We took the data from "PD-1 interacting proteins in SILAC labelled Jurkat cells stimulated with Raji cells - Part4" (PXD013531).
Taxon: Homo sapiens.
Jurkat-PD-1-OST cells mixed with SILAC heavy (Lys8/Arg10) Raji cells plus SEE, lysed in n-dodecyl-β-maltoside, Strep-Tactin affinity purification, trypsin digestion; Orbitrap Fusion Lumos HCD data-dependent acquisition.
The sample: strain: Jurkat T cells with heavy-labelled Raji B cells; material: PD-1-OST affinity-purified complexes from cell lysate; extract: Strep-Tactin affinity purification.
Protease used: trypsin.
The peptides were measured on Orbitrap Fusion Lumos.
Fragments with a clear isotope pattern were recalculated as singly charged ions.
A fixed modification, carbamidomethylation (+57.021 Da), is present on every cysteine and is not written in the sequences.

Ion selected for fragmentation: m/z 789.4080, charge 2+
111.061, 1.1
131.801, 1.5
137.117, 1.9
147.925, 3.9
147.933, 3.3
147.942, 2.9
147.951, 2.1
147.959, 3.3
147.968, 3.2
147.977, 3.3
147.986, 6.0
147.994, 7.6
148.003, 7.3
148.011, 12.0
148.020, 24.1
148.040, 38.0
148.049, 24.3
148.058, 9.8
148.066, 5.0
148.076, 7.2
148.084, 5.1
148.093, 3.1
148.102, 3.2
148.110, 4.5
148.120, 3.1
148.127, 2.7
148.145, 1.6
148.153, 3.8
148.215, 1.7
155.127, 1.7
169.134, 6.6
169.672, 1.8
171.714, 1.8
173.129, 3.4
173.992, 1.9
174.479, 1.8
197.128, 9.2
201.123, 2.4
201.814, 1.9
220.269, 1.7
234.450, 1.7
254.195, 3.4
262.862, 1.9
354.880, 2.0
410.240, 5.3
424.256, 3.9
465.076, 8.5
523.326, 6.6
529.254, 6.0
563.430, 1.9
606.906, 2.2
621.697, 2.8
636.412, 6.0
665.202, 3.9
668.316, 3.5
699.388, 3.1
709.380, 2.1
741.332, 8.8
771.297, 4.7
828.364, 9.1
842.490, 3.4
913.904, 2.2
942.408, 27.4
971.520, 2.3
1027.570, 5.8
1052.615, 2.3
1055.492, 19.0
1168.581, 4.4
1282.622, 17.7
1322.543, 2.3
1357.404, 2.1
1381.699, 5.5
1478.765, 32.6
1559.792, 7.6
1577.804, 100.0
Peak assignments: y1-H2O = 137.117, y1 = 155.127, a2 = 169.134, b2 = 197.128, y2 = 254.195, b4 = 410.240, int. PVNL = 424.256, b5 = 523.326, y4 = 529.254, b6 = 636.412, y6 = 741.332, y7 = 828.364, y8 = 942.408, y9 = 1055.492, y10 = 1168.581, y11 = 1282.622, y12 = 1381.699, precursor = 1577.804
Likeliest peptide: VPVNLLNSPDCDVK(+8)
Confidence in the match: 99%
Molecular formula: C61[13C]6H112N16[15N]2O23S; Calculated mass: 1576.8010 Da; Explained intensity: 44%; Bond coverage: 10 of 13; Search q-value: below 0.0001